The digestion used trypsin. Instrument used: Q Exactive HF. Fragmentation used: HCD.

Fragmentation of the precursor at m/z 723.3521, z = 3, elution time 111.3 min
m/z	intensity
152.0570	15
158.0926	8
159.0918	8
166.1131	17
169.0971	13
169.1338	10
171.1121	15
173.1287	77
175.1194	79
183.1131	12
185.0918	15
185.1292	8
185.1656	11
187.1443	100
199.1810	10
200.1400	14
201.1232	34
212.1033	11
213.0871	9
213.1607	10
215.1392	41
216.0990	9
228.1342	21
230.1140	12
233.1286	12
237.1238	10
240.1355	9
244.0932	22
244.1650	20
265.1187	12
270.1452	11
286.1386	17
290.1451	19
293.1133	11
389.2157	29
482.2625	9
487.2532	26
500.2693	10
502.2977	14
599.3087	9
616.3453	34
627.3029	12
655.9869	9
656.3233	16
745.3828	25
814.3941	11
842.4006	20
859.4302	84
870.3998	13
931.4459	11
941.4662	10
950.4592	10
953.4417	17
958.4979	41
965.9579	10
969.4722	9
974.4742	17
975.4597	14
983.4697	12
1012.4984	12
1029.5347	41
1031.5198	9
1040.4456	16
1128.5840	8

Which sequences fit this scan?
TITTTYEDDVAVNENIVDR
ID confidence: almost certain

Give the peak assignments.
a2 = 187.14, y7 = 859.43, y1 = 175.12, b2 = 215.14, y9 = 1029.53, y8 = 958.50, y5 = 616.35, y3 = 389.22, y6 = 745.38, NE internal = 244.09, NI internal = 228.13, y7-NH3 = 842.40, y2 = 290.15, DVA internal = 286.14, b9 = 1040.45, VA internal = 171.11, y4 = 502.30, NI-CO internal = 200.14, TY internal = 265.12, y9-NH3 = 1012.50, IV-CO internal = 185.17, YE internal = 293.11, y8-NH3 = 941.47, b5-H2O = 500.27, IV internal = 213.16, TY-CO internal = 237.12, NE-CO internal = 216.10, y1-NH3 = 158.09

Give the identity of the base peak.
The peak at m/z 187.1443 is a2: the first 2 residues (TI), charge 1+, minus CO.

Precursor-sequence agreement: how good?
Theoretical m/z = 723.3500, thus error = +2.9 ppm.